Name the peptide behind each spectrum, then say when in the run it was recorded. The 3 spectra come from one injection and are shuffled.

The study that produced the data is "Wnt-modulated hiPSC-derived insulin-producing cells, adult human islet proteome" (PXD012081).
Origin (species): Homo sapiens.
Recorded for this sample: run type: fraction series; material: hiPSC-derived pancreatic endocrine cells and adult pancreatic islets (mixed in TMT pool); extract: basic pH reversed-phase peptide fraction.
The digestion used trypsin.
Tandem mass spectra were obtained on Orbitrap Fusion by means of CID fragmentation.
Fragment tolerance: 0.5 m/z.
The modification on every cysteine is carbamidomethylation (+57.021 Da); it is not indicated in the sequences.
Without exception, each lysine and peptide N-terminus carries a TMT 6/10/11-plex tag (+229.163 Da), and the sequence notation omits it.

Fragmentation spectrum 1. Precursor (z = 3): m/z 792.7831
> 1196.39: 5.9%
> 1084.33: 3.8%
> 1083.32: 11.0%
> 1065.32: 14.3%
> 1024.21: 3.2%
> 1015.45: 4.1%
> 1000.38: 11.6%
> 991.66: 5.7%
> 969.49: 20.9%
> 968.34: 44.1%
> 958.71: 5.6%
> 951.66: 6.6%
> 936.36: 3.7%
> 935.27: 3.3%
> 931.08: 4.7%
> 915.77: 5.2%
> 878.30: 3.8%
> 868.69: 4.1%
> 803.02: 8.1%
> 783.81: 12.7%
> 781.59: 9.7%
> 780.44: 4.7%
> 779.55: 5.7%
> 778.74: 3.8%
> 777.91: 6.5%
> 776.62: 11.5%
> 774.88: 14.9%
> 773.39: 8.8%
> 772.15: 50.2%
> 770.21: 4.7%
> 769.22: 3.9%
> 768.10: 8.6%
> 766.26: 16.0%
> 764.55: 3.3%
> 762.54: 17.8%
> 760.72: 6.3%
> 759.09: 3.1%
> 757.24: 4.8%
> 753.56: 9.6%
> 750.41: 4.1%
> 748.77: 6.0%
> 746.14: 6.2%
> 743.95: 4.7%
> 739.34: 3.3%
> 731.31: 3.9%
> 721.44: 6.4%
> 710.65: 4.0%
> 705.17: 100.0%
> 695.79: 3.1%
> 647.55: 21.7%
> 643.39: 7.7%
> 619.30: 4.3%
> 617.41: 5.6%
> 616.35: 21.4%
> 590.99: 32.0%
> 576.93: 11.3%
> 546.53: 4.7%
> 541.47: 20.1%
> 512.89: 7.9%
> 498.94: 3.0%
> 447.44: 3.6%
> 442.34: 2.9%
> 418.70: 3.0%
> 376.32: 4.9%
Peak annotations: 772.15 (y5); 968.34 (y7); 1083.32 (y8); 1196.39 (y9); 1024.21 (b7); 541.47 (b8²⁺); 590.99 (b9²⁺); 705.17 (b11²⁺); 753.56 (b12²⁺); 803.02 (b13²⁺); 915.77 (b15²⁺); 1065.32 (y8-H2O); 647.55 (b10²⁺ or y16-H2O³⁺); 969.49 (y7 M+1); 1084.33 (y8 M+1)
First choice: STPQFPHGVIDPVPEVAK, probability 99%
Recorded at 126.1 min

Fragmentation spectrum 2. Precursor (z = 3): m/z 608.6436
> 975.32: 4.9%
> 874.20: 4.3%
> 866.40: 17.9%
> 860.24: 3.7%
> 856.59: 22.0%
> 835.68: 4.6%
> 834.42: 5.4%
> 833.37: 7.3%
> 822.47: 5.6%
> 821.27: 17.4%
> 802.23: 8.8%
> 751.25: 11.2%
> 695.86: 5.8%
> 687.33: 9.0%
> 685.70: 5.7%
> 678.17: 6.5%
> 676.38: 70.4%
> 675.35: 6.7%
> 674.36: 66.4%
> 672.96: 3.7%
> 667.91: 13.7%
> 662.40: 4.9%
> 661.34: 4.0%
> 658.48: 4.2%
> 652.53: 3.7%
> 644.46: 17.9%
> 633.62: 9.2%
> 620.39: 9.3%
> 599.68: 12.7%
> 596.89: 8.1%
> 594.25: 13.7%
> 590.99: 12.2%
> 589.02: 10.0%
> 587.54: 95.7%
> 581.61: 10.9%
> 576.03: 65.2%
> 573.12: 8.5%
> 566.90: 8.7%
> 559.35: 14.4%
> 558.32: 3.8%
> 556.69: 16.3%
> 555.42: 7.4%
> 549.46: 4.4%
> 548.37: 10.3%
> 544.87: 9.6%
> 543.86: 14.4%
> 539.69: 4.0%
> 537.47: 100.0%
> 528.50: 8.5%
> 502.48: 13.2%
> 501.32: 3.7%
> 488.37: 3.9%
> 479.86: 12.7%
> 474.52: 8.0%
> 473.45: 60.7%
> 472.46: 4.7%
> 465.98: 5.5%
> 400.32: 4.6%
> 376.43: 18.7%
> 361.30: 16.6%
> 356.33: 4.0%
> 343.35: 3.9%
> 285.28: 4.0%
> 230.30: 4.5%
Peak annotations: 473.45 (y2); 620.39 (y3); 751.25 (y4); 866.40 (y5); 502.48 (y6²⁺); 576.03 (y7²⁺); 633.62 (y8²⁺); 343.35 (b1); 559.35 (b3); 674.36 (b4); 821.27 (b5); 479.86 (b6²⁺); 537.47 (b7²⁺); 676.38 (b9²⁺); 566.90 (y7-H2O²⁺); 528.50 (b7-H2O²⁺); 376.43 (y1 or y4²⁺); 474.52 (y2 M+1); 675.35 (b4 M+1)
First choice: ITDDFHDMM(ox)PK, probability 90%; alternatively ITDDFHDM(ox)MPK, probability 5%
These differ only in where the modification sits.
Recorded at 71.2 min

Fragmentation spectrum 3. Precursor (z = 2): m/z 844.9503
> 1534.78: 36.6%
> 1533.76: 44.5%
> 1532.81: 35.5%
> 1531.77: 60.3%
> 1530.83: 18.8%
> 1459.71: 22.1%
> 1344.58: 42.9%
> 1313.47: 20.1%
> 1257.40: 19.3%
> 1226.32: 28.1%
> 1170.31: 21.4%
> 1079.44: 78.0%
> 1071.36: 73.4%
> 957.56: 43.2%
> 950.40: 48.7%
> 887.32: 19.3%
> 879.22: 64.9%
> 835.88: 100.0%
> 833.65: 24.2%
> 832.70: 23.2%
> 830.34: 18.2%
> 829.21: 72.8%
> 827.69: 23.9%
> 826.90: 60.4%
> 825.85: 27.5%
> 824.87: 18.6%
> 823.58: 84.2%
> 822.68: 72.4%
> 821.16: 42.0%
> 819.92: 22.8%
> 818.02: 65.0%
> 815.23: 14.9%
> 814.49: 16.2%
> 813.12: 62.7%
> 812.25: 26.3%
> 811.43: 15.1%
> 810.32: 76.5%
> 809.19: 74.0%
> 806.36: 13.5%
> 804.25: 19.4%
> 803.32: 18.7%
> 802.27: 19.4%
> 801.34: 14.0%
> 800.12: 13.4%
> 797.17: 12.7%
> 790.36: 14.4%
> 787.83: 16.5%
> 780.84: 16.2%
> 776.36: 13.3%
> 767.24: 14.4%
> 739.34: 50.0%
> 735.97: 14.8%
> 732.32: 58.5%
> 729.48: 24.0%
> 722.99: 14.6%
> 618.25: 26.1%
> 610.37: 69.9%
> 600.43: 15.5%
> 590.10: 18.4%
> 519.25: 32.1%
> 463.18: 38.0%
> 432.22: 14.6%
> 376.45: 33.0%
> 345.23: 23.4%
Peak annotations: 376.45 (y1); 463.18 (y2); 610.37 (y3); 739.34 (y4); 810.32 (y5); 957.56 (y6); 1071.36 (y7); 1257.40 (y9); 1344.58 (y10); 345.23 (b1); 432.22 (b2); 519.25 (b3); 618.25 (b4); 732.32 (b5); 879.22 (b6); 950.40 (b7); 1079.44 (b8); 1226.32 (b9); 1313.47 (b10); 600.43 (b4-H2O); 835.88 (prec-H2O²⁺); 811.43 (y5 M+1)
First choice: DSSVNFAEFSK, probability 99%
Recorded at 86.7 min